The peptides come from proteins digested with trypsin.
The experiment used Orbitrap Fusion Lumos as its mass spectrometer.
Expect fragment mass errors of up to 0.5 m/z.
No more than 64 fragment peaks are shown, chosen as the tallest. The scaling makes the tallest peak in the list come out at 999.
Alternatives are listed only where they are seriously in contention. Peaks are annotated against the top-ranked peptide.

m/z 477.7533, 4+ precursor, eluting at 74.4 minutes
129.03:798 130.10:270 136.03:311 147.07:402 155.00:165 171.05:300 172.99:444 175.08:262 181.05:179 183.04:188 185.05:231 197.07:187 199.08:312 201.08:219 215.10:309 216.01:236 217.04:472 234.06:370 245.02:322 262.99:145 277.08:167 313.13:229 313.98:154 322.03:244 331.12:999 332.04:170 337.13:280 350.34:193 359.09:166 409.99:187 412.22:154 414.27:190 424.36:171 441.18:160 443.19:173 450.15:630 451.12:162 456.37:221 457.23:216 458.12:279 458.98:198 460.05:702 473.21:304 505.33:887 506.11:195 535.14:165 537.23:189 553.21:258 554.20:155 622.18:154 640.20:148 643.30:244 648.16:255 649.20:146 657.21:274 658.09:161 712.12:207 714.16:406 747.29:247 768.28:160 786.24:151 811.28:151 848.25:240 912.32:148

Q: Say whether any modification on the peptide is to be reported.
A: Yes. Modification entry: oxidation on M12.

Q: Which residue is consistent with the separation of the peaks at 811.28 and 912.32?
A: The peaks are 101.04 apart, matching threonine (T) with residue mass 101.05.

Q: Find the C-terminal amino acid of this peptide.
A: K, lysine.

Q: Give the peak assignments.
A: {"147.07": "y1", "811.28": "y6", "912.32": "y7", "505.33": "y8^2+", "201.08": "b2", "786.24": "b7", "129.03": "y1-H2O", "183.04": "b2-H2O", "172.99": "a2", "450.15": "y3 or b8^2+", "473.21": "prec-H2O^4+"}

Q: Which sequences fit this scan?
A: EALKESQLPTVM(ox)DFRK (secure, 99%)

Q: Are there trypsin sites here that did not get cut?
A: 2 found, after K4 and R15.